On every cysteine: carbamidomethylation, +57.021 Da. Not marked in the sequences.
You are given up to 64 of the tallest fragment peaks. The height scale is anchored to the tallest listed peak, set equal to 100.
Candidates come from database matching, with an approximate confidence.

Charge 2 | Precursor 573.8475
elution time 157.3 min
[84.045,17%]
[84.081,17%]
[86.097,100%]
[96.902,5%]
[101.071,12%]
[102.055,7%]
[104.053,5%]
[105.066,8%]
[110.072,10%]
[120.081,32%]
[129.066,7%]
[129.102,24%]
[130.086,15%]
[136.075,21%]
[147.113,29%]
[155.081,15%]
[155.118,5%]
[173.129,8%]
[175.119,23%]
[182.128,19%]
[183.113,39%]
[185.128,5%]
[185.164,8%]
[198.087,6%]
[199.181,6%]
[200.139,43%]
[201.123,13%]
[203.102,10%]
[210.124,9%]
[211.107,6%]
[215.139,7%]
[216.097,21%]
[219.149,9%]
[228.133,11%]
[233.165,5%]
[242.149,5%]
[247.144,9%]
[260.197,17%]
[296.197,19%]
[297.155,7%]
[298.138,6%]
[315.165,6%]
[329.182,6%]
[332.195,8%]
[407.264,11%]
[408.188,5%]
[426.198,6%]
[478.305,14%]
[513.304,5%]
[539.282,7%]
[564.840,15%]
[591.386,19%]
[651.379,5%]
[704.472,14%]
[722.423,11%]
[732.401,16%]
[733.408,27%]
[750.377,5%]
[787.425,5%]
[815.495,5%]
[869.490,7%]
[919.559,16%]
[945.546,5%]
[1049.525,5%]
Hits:
1) QVSQILAFIK: confident, 99%
Modifications: none
Calculated monoisotopic mass: 1145.6808 Da
Mass error: -0.3 ppm
Intensity explained: 64%
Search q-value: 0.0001
Assignments:
- 84.05: imm. Q-NH3
- 84.08: imm. K-NH3
- 86.10: imm. L/I
- 101.07: a1
- 120.08: imm. F
- 129.10: y1-H2O
- 130.09: y1-NH3
- 147.11: y1
- 185.13: internal LA
- 198.09: internal SQ-H2O
- 200.14: a2
- 210.12: b2-H2O
- 211.11: b2-NH3
- 216.10: internal SQ
- 228.13: b2
- 242.15: internal QI
- 260.20: y2
- 296.20: y5²⁺
- 297.16: b3-H2O
- 298.14: b3-NH3
- 315.17: b3
- 329.18: internal SQI
- 332.20: internal LAF
- 407.26: y3
- 426.20: b4-NH3
- 478.31: y4
- 539.28: b5-NH3
- 564.84: precursor-H2O²⁺
- 591.39: y5
- 651.38: b6-H2O
- 704.47: y6
- 722.42: b7-H2O
- 815.50: y7-NH3
- 869.49: b8-H2O
- 919.56: y8

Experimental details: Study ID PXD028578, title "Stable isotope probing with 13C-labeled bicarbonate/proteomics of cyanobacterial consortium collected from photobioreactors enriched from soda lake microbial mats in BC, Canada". Sample details: organism: cyanobacterial consortium (Candidatus Phormidium alkaliphilum with heterotrophic bacteria); material: cell pellet; treatment: 13C-bicarbonate (2% 13C); setting: stirred photobioreactor, 16:8 h light:dark. Cleavage enzyme: trypsin. The spectra come from Q Exactive, and fragmentation was by HCD.